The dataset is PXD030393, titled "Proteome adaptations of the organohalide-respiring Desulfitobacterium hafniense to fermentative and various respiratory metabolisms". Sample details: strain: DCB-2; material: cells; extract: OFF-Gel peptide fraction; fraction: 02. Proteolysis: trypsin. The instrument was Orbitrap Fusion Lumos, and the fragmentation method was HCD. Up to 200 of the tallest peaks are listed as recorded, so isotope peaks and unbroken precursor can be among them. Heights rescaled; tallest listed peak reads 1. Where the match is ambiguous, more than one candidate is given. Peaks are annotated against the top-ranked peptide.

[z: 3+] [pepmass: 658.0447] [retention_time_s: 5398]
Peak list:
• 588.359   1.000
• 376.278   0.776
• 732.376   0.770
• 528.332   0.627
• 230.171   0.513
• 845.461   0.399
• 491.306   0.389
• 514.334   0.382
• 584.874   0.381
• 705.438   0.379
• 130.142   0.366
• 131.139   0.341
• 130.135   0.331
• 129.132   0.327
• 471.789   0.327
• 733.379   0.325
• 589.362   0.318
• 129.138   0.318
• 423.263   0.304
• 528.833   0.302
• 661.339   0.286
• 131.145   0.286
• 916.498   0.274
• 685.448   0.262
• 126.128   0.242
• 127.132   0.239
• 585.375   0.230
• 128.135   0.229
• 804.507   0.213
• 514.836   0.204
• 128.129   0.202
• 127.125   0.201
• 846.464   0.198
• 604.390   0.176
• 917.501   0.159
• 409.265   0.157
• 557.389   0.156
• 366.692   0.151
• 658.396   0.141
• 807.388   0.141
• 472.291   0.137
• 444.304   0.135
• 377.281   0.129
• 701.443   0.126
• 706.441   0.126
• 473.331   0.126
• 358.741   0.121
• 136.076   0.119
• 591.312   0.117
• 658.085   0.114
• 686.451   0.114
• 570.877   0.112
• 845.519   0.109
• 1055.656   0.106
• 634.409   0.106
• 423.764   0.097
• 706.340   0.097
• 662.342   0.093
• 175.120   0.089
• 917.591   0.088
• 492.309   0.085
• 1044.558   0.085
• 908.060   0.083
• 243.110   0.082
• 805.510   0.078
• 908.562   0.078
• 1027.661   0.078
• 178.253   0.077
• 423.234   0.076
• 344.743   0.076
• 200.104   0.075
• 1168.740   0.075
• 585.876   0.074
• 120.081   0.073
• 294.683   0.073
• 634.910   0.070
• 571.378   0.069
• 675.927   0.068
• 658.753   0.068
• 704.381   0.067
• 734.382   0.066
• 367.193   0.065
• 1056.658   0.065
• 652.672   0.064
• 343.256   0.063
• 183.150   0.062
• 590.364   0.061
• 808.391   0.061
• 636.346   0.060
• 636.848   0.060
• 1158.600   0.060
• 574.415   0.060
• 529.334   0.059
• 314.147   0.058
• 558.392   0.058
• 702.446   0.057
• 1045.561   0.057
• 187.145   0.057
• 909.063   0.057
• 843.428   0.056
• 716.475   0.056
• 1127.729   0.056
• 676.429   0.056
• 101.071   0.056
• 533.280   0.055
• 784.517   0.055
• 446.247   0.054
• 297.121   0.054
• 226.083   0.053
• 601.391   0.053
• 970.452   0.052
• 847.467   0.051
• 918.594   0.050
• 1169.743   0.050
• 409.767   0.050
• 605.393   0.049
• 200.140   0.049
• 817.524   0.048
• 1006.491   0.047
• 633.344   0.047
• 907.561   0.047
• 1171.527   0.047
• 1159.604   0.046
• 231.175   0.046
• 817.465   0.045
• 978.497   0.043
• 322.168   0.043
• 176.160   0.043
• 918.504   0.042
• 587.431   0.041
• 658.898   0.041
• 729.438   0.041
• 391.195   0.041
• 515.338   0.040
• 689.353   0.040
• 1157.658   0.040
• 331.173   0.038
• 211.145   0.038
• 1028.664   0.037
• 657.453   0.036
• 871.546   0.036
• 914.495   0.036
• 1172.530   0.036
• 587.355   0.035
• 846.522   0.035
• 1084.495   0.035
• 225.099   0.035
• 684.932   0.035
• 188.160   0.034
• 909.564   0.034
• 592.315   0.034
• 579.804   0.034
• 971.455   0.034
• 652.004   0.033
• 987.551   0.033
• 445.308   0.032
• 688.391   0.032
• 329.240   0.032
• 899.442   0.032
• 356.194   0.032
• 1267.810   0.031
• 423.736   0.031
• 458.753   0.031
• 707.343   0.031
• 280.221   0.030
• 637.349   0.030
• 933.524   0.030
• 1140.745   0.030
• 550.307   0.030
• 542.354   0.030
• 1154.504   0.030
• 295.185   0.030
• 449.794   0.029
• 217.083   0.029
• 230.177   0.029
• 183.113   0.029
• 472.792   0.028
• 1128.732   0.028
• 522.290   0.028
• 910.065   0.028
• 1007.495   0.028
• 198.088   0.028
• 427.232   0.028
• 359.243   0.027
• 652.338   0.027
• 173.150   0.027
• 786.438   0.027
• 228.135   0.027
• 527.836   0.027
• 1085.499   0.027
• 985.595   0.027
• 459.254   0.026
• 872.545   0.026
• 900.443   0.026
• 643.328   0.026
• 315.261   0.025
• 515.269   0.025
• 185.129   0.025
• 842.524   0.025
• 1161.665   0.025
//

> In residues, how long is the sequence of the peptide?
The peptide is 14 residues long.

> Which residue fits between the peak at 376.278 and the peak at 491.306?
The step is 115.028; aspartate (D) has residue mass 115.027 and matches it.

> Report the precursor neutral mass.
It comes to 1971.112 Da, via (m/z − 1.00728) × 3.

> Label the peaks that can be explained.
y(1) +K[TMT6plex] 376.278
y(2) +D 491.306
y(3) +P 588.359
y(3)++ 294.683
y(4) +I 701.443
b(2) +[TMT6plex]-SE 446.247
b(3) +S 533.280
b(4) +Q 661.339
b(5) +A 732.376
b(6) +L 845.461
b(7) +A 916.498
b(8) +Q 1044.558
b(9) +N 1158.600
b(3)-H2O 515.269
b(4)-H2O 643.328
a(4) 633.344
a(5) 704.381
a(6) 817.465
int. AQN 314.147
int. QNL 356.194
int. LAQN 427.232
immonium Q 101.071
cleaved tag 230.171
reporter 126.128
reporter 127.125
reporter 127.132
reporter 128.129
reporter 128.135
reporter 129.132
reporter 129.138
reporter 130.135
reporter 130.142
reporter 131.139
reporter 131.145
cleaved tag isotope 231.175
y(3)++ isotope 295.185
y(1) isotope 377.281
y(2) isotope 492.309
y(3) isotope 589.362
y(3) 2nd isotope 590.364
b(4) isotope 662.342
y(4) isotope 702.446
b(5) isotope 733.379
b(5) 2nd isotope 734.382
b(6) isotope 846.464
b(6) 2nd isotope 847.467
b(7) isotope 917.501
b(7) 2nd isotope 918.504
b(8) isotope 1045.561
b(9) isotope 1159.604

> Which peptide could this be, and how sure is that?
1. [TMT6plex]-SESQALAQNLIPDK[TMT6plex] | 0.99
Apparently also in the isolation window: [TMT6plex]-K[TMT6plex]EEPLLVTIDK[TMT6plex]/3 at m/z 658.08, with y(3) 604.390, y(4) 705.438, b(2) 716.475, y(5) 804.507, b(3) 845.519, y(6) 917.591, b(5) 1055.656, y(8) 1127.729, b(6) 1168.740, b(7) 1267.810